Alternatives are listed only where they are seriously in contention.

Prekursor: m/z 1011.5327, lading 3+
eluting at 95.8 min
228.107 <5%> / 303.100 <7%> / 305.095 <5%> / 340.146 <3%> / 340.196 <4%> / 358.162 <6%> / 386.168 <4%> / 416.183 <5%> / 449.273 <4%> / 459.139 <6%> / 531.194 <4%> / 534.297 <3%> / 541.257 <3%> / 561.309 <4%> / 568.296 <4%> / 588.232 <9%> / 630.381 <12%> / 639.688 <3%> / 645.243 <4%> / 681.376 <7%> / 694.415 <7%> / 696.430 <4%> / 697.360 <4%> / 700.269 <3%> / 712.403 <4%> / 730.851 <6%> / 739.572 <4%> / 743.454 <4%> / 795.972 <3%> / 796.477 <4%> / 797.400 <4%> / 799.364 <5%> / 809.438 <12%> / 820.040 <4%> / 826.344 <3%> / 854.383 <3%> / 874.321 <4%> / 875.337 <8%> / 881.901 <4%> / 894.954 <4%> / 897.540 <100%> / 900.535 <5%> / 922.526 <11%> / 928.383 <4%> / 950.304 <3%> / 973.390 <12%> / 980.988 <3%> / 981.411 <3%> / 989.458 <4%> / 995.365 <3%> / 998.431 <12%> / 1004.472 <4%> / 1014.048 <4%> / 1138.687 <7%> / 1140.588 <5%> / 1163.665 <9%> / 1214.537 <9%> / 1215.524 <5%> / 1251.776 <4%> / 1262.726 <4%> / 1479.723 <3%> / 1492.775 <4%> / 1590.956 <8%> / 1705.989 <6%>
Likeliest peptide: (+42.01)-MEIDGGNDVQILDPELLQLPGLSPVSLK
Match confidence: high, 99%
Modifications: acetylation on the N-terminus
Formula: C134H222N32O45S
Theoretical neutral mass: 3031.5788 Da
Error: -0.8 ppm
Intensity explained: 51%
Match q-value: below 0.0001
Organism: Arabidopsis thaliana
Precursor neutral mass: 3031.576 Da
Order not fixed by the main ion series: M1-E2, D4-G5, N7-D8, Q10-I11, P14-L16, Q18-L19, P20-G21, S23-K28
Annotated peaks: {"b2": 303.100, "internal EID": 358.162, "internal GNDV": 386.168, "b3": 416.183, "y9++": 449.273, "b5": 588.232, "y6": 630.381, "b6": 645.243, "internal PELLQL": 694.415, "y7": 743.454, "y15++": 795.972, "y15++ isotope": 796.477, "b8": 874.321, "y9": 897.540, "b9": 973.390, "y11": 1138.687, "b11": 1214.537, "y12": 1251.776, "y15": 1590.956, "y16": 1705.989}

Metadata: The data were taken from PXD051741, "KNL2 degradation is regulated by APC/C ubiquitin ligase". The material is from Arabidopsis thaliana. Conditions of this sample: extract: IgG bead affinity purification, in-gel tryptic digest. The proteins had been digested by trypsin. Instrument used: maXis.